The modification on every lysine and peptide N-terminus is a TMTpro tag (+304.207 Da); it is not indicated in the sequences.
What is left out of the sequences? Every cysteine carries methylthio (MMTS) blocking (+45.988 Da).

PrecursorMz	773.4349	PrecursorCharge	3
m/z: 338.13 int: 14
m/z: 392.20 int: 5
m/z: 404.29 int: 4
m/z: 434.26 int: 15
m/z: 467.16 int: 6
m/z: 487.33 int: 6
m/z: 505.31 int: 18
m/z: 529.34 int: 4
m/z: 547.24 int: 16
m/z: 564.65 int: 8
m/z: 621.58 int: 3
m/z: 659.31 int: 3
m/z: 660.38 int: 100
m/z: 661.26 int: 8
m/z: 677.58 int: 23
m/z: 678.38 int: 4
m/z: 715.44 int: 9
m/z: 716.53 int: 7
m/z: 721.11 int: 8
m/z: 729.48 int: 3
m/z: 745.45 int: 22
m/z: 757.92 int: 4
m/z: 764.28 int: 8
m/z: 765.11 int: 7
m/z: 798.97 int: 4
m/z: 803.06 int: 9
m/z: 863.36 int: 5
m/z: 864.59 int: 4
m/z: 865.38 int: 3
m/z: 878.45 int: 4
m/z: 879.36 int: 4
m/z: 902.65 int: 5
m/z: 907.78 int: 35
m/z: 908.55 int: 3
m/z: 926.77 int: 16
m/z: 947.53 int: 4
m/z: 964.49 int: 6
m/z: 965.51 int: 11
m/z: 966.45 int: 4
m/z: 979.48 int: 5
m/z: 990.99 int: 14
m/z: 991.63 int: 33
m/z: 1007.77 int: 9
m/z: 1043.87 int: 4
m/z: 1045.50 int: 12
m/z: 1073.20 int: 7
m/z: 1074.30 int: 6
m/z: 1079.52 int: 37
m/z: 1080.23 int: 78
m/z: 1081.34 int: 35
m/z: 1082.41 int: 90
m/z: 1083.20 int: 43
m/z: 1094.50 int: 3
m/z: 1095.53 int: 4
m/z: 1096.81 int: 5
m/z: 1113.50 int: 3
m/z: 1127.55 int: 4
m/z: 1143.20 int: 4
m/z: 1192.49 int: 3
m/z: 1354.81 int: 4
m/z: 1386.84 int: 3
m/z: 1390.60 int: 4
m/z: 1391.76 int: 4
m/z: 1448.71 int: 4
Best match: SLPIYSPEKVEEYR - confident
Mass error: +0.6 ppm
Matched intensity: 22%
Species: Homo sapiens
Observed mass: 2317.283 Da
Order not shown by the fragments: P3-I4, P7-E8, K9-E11, Y13-R14
Fragment ions: 907.78 = y12(2+); 677.58 = y8(2+); 505.31 = b2; 926.77 = b11(2+); 990.99 = b12(2+); 338.13 = y2; 965.51 = b6; 715.44 = b4; 564.65 = y6(2+); 721.11 = y9(2+); 467.16 = y3; 487.33 = b2-H2O; 392.20 = b1; 878.45 = b5; 947.53 = b6-H2O; 966.45 = b6 13C; 1127.55 = y6

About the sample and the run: Sample source (organism): Homo sapiens. Sample details: strain: neuroblastoma cell line expressing inducible ALK-BirA*; material: cells; extract: streptavidin pull-down of biotinylated proteins. Digest: trypsin. Data were collected with CID fragmentation on Orbitrap Fusion Lumos. Low-resolution MS/MS; allow 0.5 m/z on fragment masses.